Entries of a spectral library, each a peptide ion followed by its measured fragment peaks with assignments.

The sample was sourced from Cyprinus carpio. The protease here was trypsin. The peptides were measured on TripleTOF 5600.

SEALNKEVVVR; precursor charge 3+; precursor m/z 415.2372
BEGIN PEAKS
[601.37,100] <y5+>
[1027.63,90] <y9+>
[472.32,83] <y4+>
[843.50,81] <y7+>
[373.25,61] <y3+>
[217.08,60] <b2+>
[189.09,49] <a2+>
[129.10,46]
[729.46,41] <y6+>
[566.30,36]
[154.05,35]
[583.36,27] <y5-H2O+>
[826.49,27] <y7-NH3+>
[175.12,27] <y1+>
[243.14,24]
[569.84,23] <y10-H2O++>
[702.40,22]
[470.31,21]
[274.19,21] <y2+>
[226.12,20]
[505.82,18]
[157.13,18]
[422.26,18] <y7++>
[126.06,17]
[754.37,16] <b7-H2O+>
[249.16,15]
[257.16,15] <y2-NH3+>
[288.12,15] <b3+>
[370.23,15]
[410.24,15]
[478.81,15]
[611.35,15]
[772.38,15] <b7+>
[731.39,15]
[209.10,15]
[420.24,15]
[800.40,15]
[365.24,14] <y6++>
[171.07,13]
[545.29,12]
END PEAKS
Confidence: confident, 99%